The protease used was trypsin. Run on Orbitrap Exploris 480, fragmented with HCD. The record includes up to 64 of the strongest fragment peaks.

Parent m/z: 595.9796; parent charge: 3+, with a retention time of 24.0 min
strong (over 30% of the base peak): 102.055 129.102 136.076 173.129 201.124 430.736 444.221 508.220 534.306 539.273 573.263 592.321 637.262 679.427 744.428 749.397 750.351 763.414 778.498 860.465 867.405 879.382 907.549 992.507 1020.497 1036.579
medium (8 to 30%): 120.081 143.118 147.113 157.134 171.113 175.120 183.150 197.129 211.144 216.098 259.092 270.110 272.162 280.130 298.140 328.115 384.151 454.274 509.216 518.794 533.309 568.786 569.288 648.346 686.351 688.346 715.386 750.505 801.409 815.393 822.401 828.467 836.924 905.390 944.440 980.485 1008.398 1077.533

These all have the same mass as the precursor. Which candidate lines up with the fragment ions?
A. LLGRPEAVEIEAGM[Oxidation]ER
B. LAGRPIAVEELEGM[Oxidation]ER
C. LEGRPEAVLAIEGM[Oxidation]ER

LAGRPIAVEELEGM[Oxidation]ER, choice B.

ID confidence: confident, 99%
Fragment ions:
- y5+, 637.262
- b7+, 679.427
- y4+, 508.220
- b10+, 1036.579
- b8+, 778.498
- b9+, 907.549
- y6+, 750.351
- y5-CH4SO+, 573.263
- E immonium, 102.055
- y4-CH4SO+, 444.221
- y7+, 879.382
- y6-CH4SO+, 686.351
- y1+, 175.120
- y8-CH4SO+, 944.440
- a8+, 750.505
- b9++, 454.274
- y7-CH4SO+, 815.393
- y15++, 836.924
- y14++, 801.409
- b10++, 518.794
- a2+, 157.134